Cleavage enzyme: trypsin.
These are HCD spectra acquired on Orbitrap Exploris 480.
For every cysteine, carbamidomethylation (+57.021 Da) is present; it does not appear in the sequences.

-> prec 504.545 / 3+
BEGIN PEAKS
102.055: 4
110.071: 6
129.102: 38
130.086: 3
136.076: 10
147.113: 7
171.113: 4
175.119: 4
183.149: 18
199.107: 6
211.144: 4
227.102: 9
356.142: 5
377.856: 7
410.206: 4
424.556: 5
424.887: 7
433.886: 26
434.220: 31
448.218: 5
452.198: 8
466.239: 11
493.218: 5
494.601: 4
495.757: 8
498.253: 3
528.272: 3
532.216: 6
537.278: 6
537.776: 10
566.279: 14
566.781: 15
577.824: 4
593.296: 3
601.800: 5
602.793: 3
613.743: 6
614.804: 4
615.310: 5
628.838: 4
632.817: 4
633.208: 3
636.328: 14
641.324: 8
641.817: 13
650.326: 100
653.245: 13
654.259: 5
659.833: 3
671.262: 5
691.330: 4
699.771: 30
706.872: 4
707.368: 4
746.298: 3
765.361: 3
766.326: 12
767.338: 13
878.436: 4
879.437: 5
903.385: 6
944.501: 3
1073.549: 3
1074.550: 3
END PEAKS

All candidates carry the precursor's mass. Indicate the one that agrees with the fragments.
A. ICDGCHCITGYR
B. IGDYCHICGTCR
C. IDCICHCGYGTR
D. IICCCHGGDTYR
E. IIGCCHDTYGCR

B

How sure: 99%
Marked peaks: 110.071 -> Imm-H, 136.076 -> Imm-Y, 171.113 -> b2, 175.119 -> y1, 452.198 -> y7^2, 493.218 -> y4, 532.216 -> y8^2, 613.743 -> y9^2, 653.245 -> y5, 671.262 -> y10^2, 699.771 -> y11^2, 746.298 -> b6, 766.326 -> y6, 903.385 -> y7